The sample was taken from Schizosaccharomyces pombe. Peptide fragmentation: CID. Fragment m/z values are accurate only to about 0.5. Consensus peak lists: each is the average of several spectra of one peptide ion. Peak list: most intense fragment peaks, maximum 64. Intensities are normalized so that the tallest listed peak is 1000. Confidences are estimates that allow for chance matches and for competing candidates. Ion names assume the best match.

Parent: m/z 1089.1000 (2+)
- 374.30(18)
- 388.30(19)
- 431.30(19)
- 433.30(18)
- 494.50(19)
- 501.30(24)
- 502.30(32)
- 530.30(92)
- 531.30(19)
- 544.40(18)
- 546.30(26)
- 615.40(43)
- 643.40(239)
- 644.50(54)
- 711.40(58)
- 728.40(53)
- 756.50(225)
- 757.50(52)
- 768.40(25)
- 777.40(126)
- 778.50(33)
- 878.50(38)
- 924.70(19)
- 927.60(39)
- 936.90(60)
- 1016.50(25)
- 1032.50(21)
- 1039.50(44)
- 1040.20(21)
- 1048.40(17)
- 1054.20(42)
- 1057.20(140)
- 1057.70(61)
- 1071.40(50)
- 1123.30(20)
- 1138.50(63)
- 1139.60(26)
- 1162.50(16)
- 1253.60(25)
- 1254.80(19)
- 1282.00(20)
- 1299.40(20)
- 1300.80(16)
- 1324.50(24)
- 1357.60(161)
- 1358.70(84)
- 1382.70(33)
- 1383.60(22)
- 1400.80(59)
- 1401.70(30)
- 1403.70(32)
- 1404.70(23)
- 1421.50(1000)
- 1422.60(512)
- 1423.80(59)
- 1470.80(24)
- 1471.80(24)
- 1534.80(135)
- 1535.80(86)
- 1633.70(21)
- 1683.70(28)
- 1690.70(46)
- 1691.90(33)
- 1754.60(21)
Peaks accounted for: 777.40 (y7), 878.50 (y8), 1138.50 (y10), 1253.60 (y11), 1324.50 (y12), 1421.50 (y13), 711.40 (y13^2), 1534.80 (y14), 1633.70 (y15), 1690.70 (y16), 927.60 (y17^2), 1032.50 (y19^2), 643.40 (b6), 756.50 (b7), 1039.50 (b10), 1400.80 (b13), 1683.70 (b16), 1403.70 (y13-H2O), 1382.70 (b13-H2O), 615.40 (a6), 728.40 (a7), 644.50 (b6 13C), 757.50 (b7 13C), 778.50 (y7 13C), 1139.60 (y10 13C), 1383.60 (b13-H2O 13C), 1401.70 (b13 13C), 1422.60 (y13 13C), 1535.80 (y14 13C)
Candidate sequences:
  IPIYGVIPADM[+15.9949]LTPSVAYLK [99%]
Elemental formula: C103H165N21O28S | Theoretical neutral mass: 2176.1854 Da | Explained intensity: 71% | Source protein: Probable anthranilate synthase component 1 (trp3, O94582) | Protein positions: 22-41 | Taxon: Schizosaccharomyces pombe | Order not shown by the fragments: P2-I3, M11-L12, P14-V16, A17-K20